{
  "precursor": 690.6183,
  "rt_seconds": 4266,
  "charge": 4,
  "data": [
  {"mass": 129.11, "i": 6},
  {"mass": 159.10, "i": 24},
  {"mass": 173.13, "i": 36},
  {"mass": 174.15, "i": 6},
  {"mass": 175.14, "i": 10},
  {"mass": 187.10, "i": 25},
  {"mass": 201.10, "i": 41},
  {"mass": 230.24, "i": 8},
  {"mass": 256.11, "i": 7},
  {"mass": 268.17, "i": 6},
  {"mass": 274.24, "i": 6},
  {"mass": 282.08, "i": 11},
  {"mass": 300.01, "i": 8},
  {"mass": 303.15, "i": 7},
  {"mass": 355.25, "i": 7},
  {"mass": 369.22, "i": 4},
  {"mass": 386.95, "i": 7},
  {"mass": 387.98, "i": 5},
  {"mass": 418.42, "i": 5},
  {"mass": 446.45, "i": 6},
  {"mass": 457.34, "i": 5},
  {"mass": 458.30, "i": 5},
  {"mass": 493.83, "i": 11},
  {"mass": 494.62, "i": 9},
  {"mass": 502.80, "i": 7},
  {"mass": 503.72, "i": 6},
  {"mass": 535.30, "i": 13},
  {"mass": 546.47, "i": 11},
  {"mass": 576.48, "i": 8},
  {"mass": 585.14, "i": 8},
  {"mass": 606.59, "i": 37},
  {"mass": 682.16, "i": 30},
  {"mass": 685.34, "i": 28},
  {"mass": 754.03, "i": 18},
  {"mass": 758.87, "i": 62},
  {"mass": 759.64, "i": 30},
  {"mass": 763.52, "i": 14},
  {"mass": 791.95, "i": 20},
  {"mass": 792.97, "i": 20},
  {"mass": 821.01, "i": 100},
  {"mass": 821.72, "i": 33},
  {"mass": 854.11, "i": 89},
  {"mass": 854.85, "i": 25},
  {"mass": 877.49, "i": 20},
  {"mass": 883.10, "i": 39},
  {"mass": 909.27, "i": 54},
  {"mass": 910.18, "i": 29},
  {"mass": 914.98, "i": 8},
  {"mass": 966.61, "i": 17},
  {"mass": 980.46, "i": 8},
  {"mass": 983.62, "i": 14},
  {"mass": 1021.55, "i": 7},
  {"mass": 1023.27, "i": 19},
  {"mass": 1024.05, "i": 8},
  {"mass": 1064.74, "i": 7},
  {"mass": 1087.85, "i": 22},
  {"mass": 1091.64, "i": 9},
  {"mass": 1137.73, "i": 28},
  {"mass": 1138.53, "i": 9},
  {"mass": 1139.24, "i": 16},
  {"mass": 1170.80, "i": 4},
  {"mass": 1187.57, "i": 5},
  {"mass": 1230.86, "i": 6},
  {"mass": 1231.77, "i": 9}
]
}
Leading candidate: LSVSVTQLDPKEEELSLQDITMRK
Confidence: secure
Bonds covered: 15 of 23 | Protein match: Actin-binding protein WASF1 (Wasf1, Q8R5H6) | Species: Mus musculus | Order not shown by the fragments: T6-Q7, P10-K11, E12-L15, D19-I20, T21-M22, R23-K24
Matched peaks:
129.11	y1-18
173.13	a2
201.10	b2
268.17	y4^2
282.08	b3-18
300.01	b3
303.15	y2
369.22	b4-18
446.45	y7^2
502.80	y8^2
535.30	y4
546.47	y9^2
585.14	b11^2
606.59	y15^3
758.87	y19^3
763.52	y6
791.95	y20^3
821.01	y21^3
854.11	y22^3
883.10	y23^3
909.27	y15^2
966.61	y16^2
1023.27	y17^2
1091.64	y9
1137.73	y19^2
1230.86	y21^2

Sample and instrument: organism=Mus musculus. Conditions of this sample: strain: Swiss; material: brain synaptic membrane fraction; time: postnatal day 15; extract: immunoprecipitation, on-bead tryptic digest. Digestion was done with trypsin. Acquisition: HCD on Orbitrap Fusion Lumos. Fragment tolerance: 0.5 m/z.